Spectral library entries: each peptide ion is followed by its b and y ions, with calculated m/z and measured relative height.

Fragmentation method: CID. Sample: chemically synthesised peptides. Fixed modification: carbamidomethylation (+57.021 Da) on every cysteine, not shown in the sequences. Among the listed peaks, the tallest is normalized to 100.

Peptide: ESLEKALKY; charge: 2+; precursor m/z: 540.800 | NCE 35
#1 951.55(2) [y8]
#2 899.52(35) [b8]
#3 864.52(7) [y7]
#4 771.42(29) [b7]
#5 751.43(11) [y6]
#6 658.34(7) [b6]
#7 622.39(17) [y5]
#8 587.30(3) [b5]
#9 494.30(14) [y4]
#10 476.28(19) [y8++]
#11 459.21(31) [b4]
#12 450.26(100) [b8++]
#13 432.76(17) [y7++]
#14 423.26(6) [y3]
#15 386.22(5) [b7++]
#16 376.22(6) [y6++]
#17 330.17(5) [b3]
#18 310.18(16) [y2]
#19 294.16(7) [b5++]
#20 217.08(9) [b2]
#21 182.08(32) [y1]

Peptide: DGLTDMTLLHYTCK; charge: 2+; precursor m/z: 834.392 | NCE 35
#1 1552.75(1) [y13]
#2 1521.67(8) [b13]
#3 1495.73(1) [y12]
#4 1382.64(26) [y11]
#5 1361.64(17) [b12]
#6 1281.60(36) [y10]
#7 1260.59(30) [b11]
#8 1166.57(52) [y9]
#9 1097.53(44) [b10]
#10 1035.53(69) [y8]
#11 960.47(16) [b9]
#12 934.48(47) [y7]
#13 847.39(8) [b8]
#14 821.40(59) [y6]
#15 776.88(100) [y13++]
#16 761.34(1) [b13++]
#17 748.37(12) [y12++]
#18 734.30(11) [b7]
#19 708.31(99) [y5]
#20 691.83(55) [y11++]
#21 681.32(2) [b12++]
#22 641.30(14) [y10++]
#23 633.25(6) [b6]
#24 630.80(1) [b11++]
#25 583.79(14) [y9++]
#26 571.25(51) [y4]
#27 549.27(1) [b10++]
#28 518.27(4) [y8++]
#29 502.21(8) [b5]
#30 467.74(1) [y7++]
#31 408.19(22) [y3]
#32 387.19(6) [b4]
#33 307.14(10) [y2]
#34 286.14(4) [b3]

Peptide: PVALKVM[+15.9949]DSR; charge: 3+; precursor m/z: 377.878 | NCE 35
#1 864.46(1) [y7]
#2 751.38(2) [y6]
#3 623.28(5) [y5]
#4 608.41(1) [b6]
#5 524.21(3) [y4]
#6 517.79(40) [y9++]
#7 509.34(1) [b5]
#8 479.26(1) [b9++]
#9 468.25(100) [y8++]
#10 435.74(24) [b8++]
#11 432.73(6) [y7++]
#12 381.25(1) [b4]
#13 376.19(1) [y6++]
#14 312.14(2) [y5++]
#15 304.71(1) [b6++]
#16 268.17(2) [b3]
#17 262.15(38) [y2]
#18 255.18(1) [b5++]
#19 197.13(13) [b2]
#20 189.09(1) [y3++]
#21 175.12(1) [y1]
#22 131.58(1) [y2++]

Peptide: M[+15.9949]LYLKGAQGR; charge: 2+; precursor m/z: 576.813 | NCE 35
#1 1005.58(3) [y9]
#2 978.51(1) [b9]
#3 921.49(2) [b8]
#4 892.50(32) [y8]
#5 793.43(2) [b7]
#6 729.44(48) [y7]
#7 722.39(2) [b6]
#8 665.37(3) [b5]
#9 616.35(59) [y6]
#10 537.27(11) [b4]
#11 503.30(7) [y9++]
#12 488.26(100) [y5]
#13 461.25(1) [b8++]
#14 446.75(27) [y8++]
#15 431.24(7) [y4]
#16 424.19(47) [b3]
#17 397.22(1) [b7++]
#18 365.22(4) [y7++]
#19 360.20(23) [y3]
#20 333.19(1) [b5++]
#21 308.68(4) [y6++]
#22 261.13(17) [b2]
#23 232.14(3) [y2]
#24 175.12(1) [y1]

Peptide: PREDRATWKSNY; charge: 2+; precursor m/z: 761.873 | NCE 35
#1 1269.59(18) [y10]
#2 1227.62(1) [b10]
#3 1140.59(30) [b9]
#4 1140.54(30) [y9]
#5 1025.52(100) [y8]
#6 1012.50(10) [b8]
#7 869.42(10) [y7]
#8 826.42(2) [b7]
#9 798.38(4) [y6]
#10 725.37(5) [b6]
#11 713.35(15) [y11++]
#12 697.33(11) [y5]
#13 654.33(19) [b5]
#14 635.30(4) [y10++]
#15 614.32(8) [b10++]
#16 570.80(55) [b9++]
#17 570.78(55) [y9++]
#18 513.26(2) [y8++]
#19 511.25(11) [y4]
#20 506.75(2) [b8++]
#21 498.23(99) [b4]
#22 435.21(1) [y7++]
#23 413.71(1) [b7++]
#24 399.69(1) [y6++]
#25 383.20(17) [b3]
#26 383.16(17) [y3]
#27 363.19(1) [b6++]
#28 296.12(1) [y2]
#29 254.16(12) [b2]

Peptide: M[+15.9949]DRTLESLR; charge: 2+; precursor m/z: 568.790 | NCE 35
#1 989.54(1) [y8]
#2 962.46(17) [b8]
#3 874.51(1) [y7]
#4 849.38(8) [b7]
#5 762.35(37) [b6]
#6 718.41(17) [y6]
#7 633.30(4) [b5]
#8 617.36(8) [y5]
#9 520.22(3) [b4]
#10 504.28(10) [y4]
#11 495.27(5) [y8++]
#12 481.73(1) [b8++]
#13 437.76(100) [y7++]
#14 425.19(2) [b7++]
#15 419.17(3) [b3]
#16 381.68(1) [b6++]
#17 375.24(45) [y3]
#18 317.15(1) [b5++]
#19 309.18(1) [y5++]
#20 288.20(3) [y2]
#21 263.07(1) [b2]
#22 175.12(11) [y1]